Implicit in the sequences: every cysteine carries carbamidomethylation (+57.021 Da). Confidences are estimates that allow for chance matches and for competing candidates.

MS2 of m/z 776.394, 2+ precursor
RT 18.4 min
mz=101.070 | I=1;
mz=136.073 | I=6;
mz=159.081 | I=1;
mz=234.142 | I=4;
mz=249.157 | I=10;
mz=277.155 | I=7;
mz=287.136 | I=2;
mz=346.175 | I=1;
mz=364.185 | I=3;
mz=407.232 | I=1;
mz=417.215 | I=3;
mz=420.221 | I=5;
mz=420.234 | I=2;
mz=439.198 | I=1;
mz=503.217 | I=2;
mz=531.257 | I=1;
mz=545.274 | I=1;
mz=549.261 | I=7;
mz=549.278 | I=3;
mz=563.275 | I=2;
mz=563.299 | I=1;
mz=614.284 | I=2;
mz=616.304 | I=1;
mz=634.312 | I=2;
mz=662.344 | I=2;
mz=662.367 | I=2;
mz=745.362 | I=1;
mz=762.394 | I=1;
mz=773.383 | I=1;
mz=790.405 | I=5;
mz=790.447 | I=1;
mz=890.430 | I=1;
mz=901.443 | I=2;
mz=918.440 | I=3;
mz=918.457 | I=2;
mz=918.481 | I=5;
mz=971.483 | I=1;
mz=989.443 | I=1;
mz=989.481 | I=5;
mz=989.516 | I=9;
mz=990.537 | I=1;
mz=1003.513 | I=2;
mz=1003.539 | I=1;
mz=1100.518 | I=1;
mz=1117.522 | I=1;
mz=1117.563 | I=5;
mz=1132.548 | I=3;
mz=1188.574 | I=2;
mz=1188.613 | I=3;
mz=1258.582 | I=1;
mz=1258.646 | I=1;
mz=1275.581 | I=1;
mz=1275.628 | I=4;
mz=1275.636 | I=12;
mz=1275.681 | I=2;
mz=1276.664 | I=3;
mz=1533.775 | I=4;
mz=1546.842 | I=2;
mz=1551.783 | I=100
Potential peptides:
#1 YLSAQAQQIEWSK, high, 99%
PTMs: none | Bond coverage: 10 of 12 | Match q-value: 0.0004 | Observed mass: 1550.773 Da
Annotation:
imm(Q)	101.070
imm(Y)	136.073
y2	234.142
a2	249.157
b2	277.155
b3-H2O	346.175
b3	364.185
b4-H2O	417.215
y3	420.221
y4-H2O	531.257
b5-H2O	545.274
y4	549.261
b5	563.275
b6-H2O	616.304
b6	634.312
y5	662.344
b7-NH3	745.362
y6-NH3	773.383
y6	790.405
b8	890.430
y7-NH3	901.443
y7	918.457
y8-H2O	971.483
y8	989.516
b9	1003.513
y9-NH3	1100.518
y9	1117.563
b10	1132.548
y10	1188.613
y11-NH3	1258.582
y11	1275.636

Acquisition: The study checks expression of a recombinant fusion protein (MPB70 C-terminal region with the SARS-CoV-2 spike receptor-binding domain) in Mycobacterium bovis BCG. Culture filtrate and cell lysate of parental BCG and recombinant BCG 70C-RBD were separated by SDS-PAGE, and bands near 40 and 60 kDa were analysed by LC-MS/MS. Protease: trypsin. Mass spectrometer: TripleTOF 5600.